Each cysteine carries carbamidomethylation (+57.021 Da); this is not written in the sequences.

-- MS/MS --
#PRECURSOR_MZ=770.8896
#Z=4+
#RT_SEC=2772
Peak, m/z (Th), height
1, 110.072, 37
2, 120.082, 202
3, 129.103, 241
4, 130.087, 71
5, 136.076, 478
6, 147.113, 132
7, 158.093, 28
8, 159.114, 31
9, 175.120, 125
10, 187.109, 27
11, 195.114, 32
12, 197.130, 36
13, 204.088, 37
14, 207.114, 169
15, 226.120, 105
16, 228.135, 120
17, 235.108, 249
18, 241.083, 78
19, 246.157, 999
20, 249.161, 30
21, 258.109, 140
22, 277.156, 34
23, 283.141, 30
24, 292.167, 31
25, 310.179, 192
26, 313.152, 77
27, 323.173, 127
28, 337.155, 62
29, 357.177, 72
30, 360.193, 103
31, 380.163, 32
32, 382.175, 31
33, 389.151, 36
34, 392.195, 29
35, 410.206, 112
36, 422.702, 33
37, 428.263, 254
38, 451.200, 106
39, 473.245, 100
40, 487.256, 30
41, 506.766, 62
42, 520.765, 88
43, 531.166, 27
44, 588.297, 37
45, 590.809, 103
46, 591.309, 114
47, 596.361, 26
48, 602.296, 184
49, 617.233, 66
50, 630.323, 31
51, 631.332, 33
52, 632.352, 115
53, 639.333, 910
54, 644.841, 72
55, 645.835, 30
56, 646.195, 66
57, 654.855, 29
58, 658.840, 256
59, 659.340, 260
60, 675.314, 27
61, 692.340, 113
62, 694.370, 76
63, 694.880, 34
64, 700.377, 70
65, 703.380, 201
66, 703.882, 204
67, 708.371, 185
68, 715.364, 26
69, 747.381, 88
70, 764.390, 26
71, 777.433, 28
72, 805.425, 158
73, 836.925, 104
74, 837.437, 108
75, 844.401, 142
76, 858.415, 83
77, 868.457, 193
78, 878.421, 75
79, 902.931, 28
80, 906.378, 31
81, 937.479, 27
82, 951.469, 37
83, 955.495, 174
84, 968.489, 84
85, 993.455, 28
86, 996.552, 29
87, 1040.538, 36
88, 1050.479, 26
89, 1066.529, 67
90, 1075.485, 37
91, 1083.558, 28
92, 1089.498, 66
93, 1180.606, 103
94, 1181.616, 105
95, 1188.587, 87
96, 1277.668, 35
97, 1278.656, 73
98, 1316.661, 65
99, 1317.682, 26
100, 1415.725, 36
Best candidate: KVSGDYGHPVYIVQEMPPQSPANIYYK
Confidence in the match: 0.99
Matched intensity: 51%
Measured neutral mass: 3079.529 Da
Stretches of unproven order: K1-S3, G4-D5, Y6-H8, P9-V10, Q14-E15, P21-A22, N23-I24
Labelled peaks: H immonium at 110.07; y1-H2O at 129.10; y1-NH3 at 130.09; Y immonium at 136.08; y1 at 147.11; int PAN at 283.14; y2-H2O at 292.17; y2 at 310.18; int PQS at 313.15; int PPQ at 323.17; int VQE at 357.18; int PVY at 360.19; int QEM at 389.15; int PPQS at 410.21; b8^2 at 422.70; y3 at 473.25; b5 at 487.26; b10^2 at 520.77; y10^2 at 590.81; y10^2 isotope at 591.31; b11^2 at 602.30; y11-H2O^2 at 630.32; y11^2 at 639.33; b12^2 at 658.84; b12^2 isotope at 659.34; y24^4 at 692.34; y5 at 700.38; b13^2 at 708.37; b15^2 at 836.93; b8 at 844.40; y7 at 868.46; y8-H2O at 937.48; y8 at 955.50; b10 at 1040.54; y9-NH3 at 1066.53; y9 at 1083.56; y10 at 1180.61; y10 isotope at 1181.62; y11 at 1277.67; b12 at 1316.66; b13 at 1415.73

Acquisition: Sample origin: Homo sapiens. Fragmentation: HCD.